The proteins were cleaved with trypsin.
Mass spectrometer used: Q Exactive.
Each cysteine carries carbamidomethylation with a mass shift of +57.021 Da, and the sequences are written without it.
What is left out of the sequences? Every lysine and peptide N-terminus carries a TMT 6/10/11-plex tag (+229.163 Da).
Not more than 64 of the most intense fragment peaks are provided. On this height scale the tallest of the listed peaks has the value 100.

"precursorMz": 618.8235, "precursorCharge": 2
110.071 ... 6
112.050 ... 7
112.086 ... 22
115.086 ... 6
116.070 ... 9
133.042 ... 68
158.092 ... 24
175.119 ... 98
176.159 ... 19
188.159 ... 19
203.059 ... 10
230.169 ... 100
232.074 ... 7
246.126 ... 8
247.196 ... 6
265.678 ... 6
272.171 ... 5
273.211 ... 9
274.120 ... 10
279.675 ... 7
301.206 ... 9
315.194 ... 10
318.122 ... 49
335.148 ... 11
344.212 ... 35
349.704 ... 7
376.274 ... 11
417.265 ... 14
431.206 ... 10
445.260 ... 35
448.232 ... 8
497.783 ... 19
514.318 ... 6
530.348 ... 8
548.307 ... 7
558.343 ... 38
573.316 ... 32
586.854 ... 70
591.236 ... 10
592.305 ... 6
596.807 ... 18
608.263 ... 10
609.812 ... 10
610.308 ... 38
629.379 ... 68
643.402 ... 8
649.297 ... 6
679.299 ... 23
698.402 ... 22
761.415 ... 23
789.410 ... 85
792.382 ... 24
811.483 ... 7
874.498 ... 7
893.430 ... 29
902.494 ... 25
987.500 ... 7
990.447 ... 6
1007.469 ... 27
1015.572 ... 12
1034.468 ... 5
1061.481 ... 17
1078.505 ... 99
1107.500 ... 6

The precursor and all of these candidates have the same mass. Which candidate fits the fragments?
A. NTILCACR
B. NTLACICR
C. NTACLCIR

Option B: NTLACICR.

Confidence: very high, 99%
Peak labels:
tag ion	230.169
y1	175.119
b5	789.410
imm. C(cam)	133.042
b4	629.379
y2-NH3	318.122
precursor-NH3(2+)	610.308
b3	558.343
b1	344.212
b2	445.260
y7	893.430
b6	902.494
y1-NH3	158.092
y6	792.382
a5	761.415
y5	679.299
imm. R-NH3	112.086
a2	417.265
y2	335.148
y4	608.263
int(CI)	274.120
y3-NH3	431.206
precursor-H2O(2+)	609.812
y4-NH3	591.236
a3	530.348
int(CI-CO)	246.126
y3	448.232
a6	874.498
int(AC)	232.074